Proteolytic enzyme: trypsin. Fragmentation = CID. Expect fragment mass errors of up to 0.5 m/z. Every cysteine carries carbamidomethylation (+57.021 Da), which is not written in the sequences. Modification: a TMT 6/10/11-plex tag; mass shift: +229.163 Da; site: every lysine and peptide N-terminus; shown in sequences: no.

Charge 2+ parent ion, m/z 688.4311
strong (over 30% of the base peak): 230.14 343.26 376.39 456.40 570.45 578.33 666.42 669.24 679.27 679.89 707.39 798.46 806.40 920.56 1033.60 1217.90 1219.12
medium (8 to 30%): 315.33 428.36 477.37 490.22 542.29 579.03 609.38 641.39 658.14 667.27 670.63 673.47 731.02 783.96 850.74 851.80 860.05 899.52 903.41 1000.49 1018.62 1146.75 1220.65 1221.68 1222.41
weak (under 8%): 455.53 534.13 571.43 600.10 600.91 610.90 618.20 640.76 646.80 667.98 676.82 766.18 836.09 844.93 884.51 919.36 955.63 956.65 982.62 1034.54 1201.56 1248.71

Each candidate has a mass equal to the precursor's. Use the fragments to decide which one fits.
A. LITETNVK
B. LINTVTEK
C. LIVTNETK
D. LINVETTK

D

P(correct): 0.99
Marked peaks: 376.39 = y1, 477.37 = y2, 578.33 = y3, 707.39 = y4, 806.40 = y5, 920.56 = y6, 1033.60 = y7, 343.26 = b1, 456.40 = b2, 570.45 = b3, 798.46 = b5, 899.52 = b6, 1000.49 = b7, 903.41 = y6-NH3, 982.62 = b7-H2O, 315.33 = a1, 428.36 = a2, 542.29 = a3, 679.89 = p-H2O^2, 571.43 = b3 M+1, 1034.54 = y7 M+1